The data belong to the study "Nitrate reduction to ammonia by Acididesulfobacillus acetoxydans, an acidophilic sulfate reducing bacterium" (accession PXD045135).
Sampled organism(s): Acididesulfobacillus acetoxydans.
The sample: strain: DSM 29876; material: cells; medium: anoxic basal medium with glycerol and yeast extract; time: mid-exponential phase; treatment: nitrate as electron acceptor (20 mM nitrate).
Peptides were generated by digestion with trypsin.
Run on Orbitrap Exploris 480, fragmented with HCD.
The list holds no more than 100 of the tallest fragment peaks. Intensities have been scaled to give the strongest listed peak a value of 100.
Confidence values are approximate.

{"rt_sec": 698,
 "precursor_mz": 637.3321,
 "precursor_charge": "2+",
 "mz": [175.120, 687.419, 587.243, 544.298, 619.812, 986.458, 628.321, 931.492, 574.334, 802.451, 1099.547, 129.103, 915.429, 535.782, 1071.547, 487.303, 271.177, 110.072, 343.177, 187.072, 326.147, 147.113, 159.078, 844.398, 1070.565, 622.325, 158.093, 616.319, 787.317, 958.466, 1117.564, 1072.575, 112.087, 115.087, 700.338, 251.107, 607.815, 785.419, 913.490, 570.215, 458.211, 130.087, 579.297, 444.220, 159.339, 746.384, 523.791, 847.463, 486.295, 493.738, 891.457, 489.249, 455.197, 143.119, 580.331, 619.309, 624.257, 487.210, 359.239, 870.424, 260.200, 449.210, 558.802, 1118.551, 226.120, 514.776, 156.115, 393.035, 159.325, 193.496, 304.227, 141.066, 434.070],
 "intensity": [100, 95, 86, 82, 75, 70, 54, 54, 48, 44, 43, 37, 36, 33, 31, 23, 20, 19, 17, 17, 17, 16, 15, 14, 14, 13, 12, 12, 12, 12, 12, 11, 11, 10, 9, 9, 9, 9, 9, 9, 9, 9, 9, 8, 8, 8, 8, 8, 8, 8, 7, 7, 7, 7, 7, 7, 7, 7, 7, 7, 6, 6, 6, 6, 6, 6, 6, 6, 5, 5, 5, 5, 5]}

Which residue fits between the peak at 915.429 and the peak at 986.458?
The spacing comes out at 71.029. That corresponds to alanine (A), residue mass 71.037.

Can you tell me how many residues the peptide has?
Residue count: 12.

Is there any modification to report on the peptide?
No modification to report.

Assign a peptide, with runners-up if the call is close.
GEREDLSGAALR
Chance of being right: 0.99

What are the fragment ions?
y1	175.120
y3	359.239
y5	487.303
y6	574.334
y7	687.419
y8	802.451
y9	931.492
y10 2+	544.298
b2	187.072
b3	343.177
b5	587.243
b6	700.338
b8	844.398
b9	915.429
b9 2+	458.211
b10	986.458
b10 2+	493.738
b11	1099.547
y1-NH3	158.093
y2-NH3	271.177
y8-NH3	785.419
y9-H2O	913.490
y10-NH3	1070.565
y10-NH3 2+	535.782
b3-NH3	326.147
b4-NH3	455.197
b5-NH3	570.215
b9-H2O 2+	449.210
a2	159.078
a10	958.466
a11	1071.547
prec-H2O 2+	628.321
immonium R-NH3	112.087

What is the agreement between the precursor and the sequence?
The computed m/z is 637.3284; the error is therefore +5.8 ppm.

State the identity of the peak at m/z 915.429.
m/z 915.429 is due to b9, that is, the first 9 residues (GEREDLSGA), charge 1+.